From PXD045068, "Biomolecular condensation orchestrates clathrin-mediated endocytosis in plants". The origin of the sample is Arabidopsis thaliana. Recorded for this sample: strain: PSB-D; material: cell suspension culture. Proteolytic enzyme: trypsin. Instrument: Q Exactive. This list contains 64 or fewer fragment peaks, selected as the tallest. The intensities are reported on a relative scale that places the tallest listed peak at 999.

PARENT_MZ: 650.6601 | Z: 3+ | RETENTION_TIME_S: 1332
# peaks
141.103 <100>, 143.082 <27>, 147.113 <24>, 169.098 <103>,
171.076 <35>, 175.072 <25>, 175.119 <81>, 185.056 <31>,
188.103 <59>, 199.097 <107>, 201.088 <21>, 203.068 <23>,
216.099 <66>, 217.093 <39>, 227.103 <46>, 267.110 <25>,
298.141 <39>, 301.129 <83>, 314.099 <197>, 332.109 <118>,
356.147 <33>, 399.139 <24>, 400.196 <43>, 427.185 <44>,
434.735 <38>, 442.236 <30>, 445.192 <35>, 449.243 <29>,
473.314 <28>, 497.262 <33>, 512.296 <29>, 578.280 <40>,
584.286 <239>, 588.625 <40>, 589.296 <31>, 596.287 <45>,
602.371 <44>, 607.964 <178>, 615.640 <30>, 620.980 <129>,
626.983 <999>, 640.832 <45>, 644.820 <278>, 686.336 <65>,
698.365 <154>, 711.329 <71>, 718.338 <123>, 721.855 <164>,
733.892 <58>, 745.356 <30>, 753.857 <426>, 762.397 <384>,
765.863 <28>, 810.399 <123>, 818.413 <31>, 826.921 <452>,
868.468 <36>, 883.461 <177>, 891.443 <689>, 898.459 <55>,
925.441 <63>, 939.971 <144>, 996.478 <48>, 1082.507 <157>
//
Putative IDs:
1) APEEGALREEHEEAVRK (confidence 0.99)
Calculated mass: 1948.9603 Da
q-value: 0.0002
Measured neutral mass: 1948.958 Da
Fragment ions: a2 141.103, y1 147.113, b2 169.098, b3 298.141, internal PEE 356.147, b4 427.185, y7++ 434.735, y4 473.314, y5 602.371, y16+++ 626.983, y11++ 698.365, y12++ 733.892, y13++ 762.397, y14-NH3++ 818.413, y14++ 826.921, y7 868.468, y15++ 891.443, y16++ 939.971, b10 1082.507